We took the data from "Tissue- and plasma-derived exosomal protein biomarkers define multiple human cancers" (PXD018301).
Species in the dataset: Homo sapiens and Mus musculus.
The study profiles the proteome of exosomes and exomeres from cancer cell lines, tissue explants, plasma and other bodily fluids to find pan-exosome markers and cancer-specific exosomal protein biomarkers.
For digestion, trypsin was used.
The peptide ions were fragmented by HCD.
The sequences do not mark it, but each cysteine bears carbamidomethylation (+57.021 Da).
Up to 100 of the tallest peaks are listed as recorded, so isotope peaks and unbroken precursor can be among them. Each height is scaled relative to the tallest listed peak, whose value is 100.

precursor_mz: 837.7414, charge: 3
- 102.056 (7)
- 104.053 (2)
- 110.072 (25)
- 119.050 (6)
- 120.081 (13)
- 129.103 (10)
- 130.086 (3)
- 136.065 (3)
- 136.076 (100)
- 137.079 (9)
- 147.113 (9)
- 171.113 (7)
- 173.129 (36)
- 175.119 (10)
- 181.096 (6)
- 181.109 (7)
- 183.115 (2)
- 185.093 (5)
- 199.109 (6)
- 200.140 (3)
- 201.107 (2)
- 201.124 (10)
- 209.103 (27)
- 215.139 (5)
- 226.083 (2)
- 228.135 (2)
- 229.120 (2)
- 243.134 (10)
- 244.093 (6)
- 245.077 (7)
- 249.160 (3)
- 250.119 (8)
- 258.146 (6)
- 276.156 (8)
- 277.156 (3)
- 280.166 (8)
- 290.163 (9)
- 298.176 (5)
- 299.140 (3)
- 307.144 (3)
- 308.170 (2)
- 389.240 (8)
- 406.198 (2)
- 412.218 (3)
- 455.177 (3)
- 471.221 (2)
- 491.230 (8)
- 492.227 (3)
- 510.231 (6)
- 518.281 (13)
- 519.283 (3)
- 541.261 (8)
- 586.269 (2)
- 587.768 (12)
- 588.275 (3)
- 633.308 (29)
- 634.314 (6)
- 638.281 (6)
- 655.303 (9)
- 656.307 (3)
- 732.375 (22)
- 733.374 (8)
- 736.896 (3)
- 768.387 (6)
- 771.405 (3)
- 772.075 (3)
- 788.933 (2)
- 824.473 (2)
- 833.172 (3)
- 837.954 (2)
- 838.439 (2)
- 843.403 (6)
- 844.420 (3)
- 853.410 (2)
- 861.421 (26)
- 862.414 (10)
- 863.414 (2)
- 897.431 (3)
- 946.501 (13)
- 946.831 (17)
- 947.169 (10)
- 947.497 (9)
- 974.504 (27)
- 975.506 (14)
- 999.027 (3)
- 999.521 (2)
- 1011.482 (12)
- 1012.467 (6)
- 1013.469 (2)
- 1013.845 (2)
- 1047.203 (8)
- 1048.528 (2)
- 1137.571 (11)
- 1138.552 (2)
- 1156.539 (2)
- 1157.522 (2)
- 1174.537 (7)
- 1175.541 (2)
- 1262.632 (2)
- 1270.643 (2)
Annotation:
y1: 147.11
y2: 276.16
y3: 389.24
y4: 518.28
y5: 633.31
y6: 732.38
y7: 861.42
y8: 974.50
y9: 1137.57
b2: 201.12
b3: 298.18
y1-H2O: 129.10
y1-NH3: 130.09
y2-H2O: 258.15
y7-H2O: 843.40
b2-H2O: 183.12
b3-H2O: 280.17
a2: 173.13
int. PT-CO: 171.11
int. PT-H2O: 181.10
int. PT: 199.11
int. NL-CO: 200.14
int. LE-CO: 215.14
int. NE-H2O: 226.08
int. NL: 228.14
int. EV: 229.12
int. LE: 243.13
int. NE: 244.09
int. N[+0.9840]E: 245.08
int. YL-CO: 249.16
int. YL: 277.16
int. YLE: 406.20
int. PTVN: 412.22
int. NENL: 471.22
int. PTVNE: 541.26
int. PTVNEN: 655.30
imm(E): 102.06
imm(Y): 136.08
imm(Y) isotope: 137.08
y4 isotope: 519.28
y5 isotope: 634.31
int. PTVNEN isotope: 656.31
y6 isotope: 733.37
y8 isotope: 975.51
Rank 1: SIPTVNENLENYYLEVN[+0.9840]ELEK, 99%
Calculated mass: 2510.2064 Da; Matched intensity: 60%; Bonds covered: 11 of 20; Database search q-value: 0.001; Organism: Mus musculus; Stretches of unproven order: S1-I2, T4-Y12